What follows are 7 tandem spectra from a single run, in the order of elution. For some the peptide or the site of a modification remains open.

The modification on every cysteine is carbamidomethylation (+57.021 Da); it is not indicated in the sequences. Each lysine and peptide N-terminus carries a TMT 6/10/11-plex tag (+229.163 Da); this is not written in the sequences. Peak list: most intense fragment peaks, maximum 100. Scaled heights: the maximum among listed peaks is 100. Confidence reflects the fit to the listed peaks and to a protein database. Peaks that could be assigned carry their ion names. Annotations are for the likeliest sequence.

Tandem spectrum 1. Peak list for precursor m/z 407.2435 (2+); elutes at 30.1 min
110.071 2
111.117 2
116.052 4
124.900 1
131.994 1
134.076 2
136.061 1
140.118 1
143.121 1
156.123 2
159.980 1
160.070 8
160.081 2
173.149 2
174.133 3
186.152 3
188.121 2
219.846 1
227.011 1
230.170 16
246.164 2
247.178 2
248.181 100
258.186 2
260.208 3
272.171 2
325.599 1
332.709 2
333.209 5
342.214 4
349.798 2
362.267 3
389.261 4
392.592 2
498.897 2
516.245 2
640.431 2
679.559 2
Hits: no confident match

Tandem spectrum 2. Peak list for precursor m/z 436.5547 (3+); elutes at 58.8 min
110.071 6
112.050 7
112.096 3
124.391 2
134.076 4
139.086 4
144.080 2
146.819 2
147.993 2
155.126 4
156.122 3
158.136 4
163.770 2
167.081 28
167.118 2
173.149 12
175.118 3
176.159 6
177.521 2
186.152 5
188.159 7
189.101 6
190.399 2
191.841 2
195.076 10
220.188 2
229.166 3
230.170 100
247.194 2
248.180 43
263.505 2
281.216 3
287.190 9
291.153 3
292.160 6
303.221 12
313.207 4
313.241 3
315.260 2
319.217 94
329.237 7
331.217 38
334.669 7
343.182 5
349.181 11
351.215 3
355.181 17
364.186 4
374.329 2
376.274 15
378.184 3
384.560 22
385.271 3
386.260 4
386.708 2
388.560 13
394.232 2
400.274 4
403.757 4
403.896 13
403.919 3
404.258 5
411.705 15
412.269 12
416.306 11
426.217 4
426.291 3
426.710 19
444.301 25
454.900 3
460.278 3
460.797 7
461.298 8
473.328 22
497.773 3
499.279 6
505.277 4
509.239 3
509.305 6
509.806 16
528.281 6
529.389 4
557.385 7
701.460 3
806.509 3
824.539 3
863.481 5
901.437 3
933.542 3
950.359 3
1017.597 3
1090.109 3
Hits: no reliable match

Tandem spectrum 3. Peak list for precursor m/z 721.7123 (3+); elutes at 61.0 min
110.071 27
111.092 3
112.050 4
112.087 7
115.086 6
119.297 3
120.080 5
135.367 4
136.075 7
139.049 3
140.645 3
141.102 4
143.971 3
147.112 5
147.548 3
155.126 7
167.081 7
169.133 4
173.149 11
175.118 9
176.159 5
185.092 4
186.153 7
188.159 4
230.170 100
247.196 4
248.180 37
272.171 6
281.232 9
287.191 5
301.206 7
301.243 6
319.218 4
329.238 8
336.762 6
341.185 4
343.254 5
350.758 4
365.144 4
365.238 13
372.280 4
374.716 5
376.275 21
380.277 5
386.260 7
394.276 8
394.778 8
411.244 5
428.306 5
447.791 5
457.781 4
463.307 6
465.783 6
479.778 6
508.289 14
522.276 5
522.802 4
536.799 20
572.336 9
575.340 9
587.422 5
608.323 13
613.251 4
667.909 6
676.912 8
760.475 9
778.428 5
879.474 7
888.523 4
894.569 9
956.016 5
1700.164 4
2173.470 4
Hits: no peptide assigned

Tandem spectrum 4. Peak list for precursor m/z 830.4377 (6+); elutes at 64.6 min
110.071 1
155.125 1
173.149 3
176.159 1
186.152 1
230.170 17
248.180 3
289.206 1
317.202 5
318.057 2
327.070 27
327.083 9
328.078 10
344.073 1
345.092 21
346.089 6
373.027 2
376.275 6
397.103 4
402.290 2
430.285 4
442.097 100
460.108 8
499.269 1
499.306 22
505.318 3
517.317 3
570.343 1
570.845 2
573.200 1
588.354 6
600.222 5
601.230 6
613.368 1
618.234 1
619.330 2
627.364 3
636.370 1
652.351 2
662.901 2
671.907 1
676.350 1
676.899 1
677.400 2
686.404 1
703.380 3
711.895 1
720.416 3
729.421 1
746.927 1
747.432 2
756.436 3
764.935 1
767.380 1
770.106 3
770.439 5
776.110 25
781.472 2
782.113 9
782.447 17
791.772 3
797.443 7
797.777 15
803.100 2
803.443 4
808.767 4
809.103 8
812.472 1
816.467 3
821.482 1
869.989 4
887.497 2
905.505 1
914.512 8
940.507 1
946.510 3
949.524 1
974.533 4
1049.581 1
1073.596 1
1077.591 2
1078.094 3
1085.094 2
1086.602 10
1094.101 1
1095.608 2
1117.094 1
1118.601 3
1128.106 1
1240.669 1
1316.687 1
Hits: not identified

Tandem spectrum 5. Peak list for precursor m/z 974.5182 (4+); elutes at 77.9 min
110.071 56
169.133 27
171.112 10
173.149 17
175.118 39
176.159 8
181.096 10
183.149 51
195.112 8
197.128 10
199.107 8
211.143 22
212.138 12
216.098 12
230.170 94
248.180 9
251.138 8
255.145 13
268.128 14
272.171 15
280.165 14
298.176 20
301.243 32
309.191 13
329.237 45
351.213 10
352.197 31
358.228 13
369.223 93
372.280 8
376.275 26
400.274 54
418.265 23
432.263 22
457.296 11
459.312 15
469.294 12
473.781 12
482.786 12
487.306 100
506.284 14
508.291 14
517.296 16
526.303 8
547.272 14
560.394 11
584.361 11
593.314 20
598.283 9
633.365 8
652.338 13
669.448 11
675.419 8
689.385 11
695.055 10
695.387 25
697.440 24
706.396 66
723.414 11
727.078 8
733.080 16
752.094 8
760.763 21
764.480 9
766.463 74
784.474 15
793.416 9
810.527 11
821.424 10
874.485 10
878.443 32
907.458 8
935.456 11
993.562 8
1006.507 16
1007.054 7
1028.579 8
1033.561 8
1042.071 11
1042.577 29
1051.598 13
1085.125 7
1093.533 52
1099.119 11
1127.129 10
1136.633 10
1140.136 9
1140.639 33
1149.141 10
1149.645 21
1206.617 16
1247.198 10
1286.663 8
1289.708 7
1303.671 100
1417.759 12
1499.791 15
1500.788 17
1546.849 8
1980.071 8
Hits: unassigned

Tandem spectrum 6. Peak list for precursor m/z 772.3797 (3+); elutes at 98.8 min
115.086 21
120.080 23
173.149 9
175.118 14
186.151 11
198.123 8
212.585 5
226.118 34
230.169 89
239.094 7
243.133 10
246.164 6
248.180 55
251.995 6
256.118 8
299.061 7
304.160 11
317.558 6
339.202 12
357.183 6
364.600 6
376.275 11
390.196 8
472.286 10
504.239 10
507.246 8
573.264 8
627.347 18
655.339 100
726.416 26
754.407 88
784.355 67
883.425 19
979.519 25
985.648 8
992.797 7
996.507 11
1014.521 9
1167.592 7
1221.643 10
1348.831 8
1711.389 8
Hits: unknown

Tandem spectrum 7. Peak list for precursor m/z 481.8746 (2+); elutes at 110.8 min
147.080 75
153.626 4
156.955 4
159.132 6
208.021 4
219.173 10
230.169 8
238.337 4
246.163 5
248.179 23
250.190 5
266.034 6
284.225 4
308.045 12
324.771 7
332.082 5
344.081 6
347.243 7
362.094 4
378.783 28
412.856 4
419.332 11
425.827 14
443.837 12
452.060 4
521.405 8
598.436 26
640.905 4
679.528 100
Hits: none found

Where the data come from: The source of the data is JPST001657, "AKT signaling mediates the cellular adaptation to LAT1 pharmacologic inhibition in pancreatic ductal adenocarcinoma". The sample was taken from Homo sapiens. Proteolysis was carried out with trypsin. The instrument used was Q Exactive.